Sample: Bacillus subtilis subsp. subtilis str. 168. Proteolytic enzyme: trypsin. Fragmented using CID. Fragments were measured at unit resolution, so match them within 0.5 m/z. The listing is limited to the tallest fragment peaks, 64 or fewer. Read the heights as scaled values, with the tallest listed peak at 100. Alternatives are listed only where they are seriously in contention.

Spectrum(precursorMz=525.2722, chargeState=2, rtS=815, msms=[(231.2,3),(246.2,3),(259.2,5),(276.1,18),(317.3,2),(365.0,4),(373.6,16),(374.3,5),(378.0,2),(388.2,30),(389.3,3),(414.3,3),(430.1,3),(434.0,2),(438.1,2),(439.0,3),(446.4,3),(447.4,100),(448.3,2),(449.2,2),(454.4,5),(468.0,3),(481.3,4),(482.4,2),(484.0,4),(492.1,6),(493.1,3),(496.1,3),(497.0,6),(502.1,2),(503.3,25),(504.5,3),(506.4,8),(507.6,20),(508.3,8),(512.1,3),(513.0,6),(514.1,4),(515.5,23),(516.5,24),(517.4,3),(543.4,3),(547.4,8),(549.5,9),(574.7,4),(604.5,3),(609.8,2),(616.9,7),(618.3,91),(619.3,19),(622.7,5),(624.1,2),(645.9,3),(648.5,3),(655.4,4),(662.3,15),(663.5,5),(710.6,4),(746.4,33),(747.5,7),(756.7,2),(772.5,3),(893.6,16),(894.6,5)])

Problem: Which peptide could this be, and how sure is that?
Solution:
  GVFKDDAAAR (confident, 99%)

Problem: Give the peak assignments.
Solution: 246.2 y2; 317.3 y3; 388.2 y4; 503.3 y5; 618.3 y6; 746.4 y7; 373.6 y7++; 893.6 y8; 447.4 y8++; 547.4 b5; 662.3 b6; 414.3 b4-H2O; 276.1 a3; 516.5 prec-H2O++; 389.3 y4 M+1; 619.3 y6 M+1; 663.5 b6 M+1; 747.5 y7 M+1; 894.6 y8 M+1

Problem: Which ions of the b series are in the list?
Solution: b5 and b6.

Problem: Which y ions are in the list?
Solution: y2, y3, y4, y5, y6, y7 and y8.